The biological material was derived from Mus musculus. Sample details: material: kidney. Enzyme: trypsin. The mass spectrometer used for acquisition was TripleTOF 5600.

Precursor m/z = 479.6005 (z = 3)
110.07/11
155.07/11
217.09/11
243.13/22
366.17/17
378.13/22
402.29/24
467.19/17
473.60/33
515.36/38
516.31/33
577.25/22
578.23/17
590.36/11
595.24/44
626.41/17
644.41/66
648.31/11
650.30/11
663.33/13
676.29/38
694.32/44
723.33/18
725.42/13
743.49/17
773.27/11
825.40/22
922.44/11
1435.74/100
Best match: EEHAQVVELVRK [99%]
Modifications: none; Chemical formula: C62H105N19O20; Precursor mass error: +0.9 ppm; Explained intensity: 50%; Source protein: Na(+)/H(+) exchange regulatory cofactor NHE-RF3 (Pdzk1, Q9JIL4); Position in protein: 66-77; Precursor neutral mass: 1435.780 Da
Identified fragments: 402.29 is y3, 515.36 is y4, 644.41 is y5, 743.49 is y6, 467.19 is b4, 595.24 is b5, 694.32 is b6, 922.44 is b8, 626.41 is y5-H2O, 578.23 is b5-NH3, 473.60 is precursor-H2O 3+, 243.13 is int EL, 110.07 is imm. H